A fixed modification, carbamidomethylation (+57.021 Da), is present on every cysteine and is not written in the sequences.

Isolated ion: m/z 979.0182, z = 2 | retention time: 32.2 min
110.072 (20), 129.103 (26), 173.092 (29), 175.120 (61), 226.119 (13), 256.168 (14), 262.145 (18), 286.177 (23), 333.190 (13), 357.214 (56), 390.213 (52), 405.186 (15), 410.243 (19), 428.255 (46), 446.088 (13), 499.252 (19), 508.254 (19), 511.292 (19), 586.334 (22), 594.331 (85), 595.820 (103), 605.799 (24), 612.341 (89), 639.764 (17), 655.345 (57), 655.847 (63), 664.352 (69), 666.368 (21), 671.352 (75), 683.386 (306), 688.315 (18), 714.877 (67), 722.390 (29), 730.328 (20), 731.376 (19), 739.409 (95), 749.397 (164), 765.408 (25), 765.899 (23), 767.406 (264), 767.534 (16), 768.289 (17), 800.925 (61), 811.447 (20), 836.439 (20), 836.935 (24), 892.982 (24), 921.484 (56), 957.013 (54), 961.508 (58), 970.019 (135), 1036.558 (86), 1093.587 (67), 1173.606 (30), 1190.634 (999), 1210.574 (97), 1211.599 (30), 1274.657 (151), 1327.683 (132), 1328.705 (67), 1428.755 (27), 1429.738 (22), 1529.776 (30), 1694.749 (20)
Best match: TALAATTHPGPQQPPVGASR
Match probability: 99%
Elemental formula: C84H137N27O27
Precursor neutral mass: 1956.022 Da
Order not fixed by the main ion series: T1-A2, P11-Q12, P15-V16, A18-S19
Interpreted peaks: 110.07: imm(H) | 173.09: b2+ | 175.12: y1+ | 226.12: internal PQ | 256.17: internal ALA | 286.18: b3+ | 333.19: y3+ | 357.21: b4+ | 390.21: y4+ | 410.24: b5-H2O+ | 428.26: b5+ | 508.25: internal PGPQQ | 511.29: b6-H2O+ | 586.33: y6+ | 595.82: y12++ | 612.34: b7-H2O+ | 655.35: y13-H2O++ | 655.85: y13-NH3++ | 664.35: y13++ | 666.37: y7-NH3+ | 683.39: y7+ | 714.88: y14++ | 749.40: b8-H2O+ | 765.41: y15++ | 767.41: b8+ | 800.93: y16++ | 811.45: y8+ | 836.44: y17++ | 836.94: y17++ 13C | 892.98: y18++ | 921.48: b10+ | 970.02: prec-H2O++ | 1036.56: y10+ | 1093.59: y11+ | 1173.61: y12-NH3+ | 1190.63: y12+ | 1274.66: b13+ | 1327.68: y13+ | 1428.76: y14+ | 1529.78: y15+

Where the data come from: Species sampled: Homo sapiens. Fragmentation used: HCD.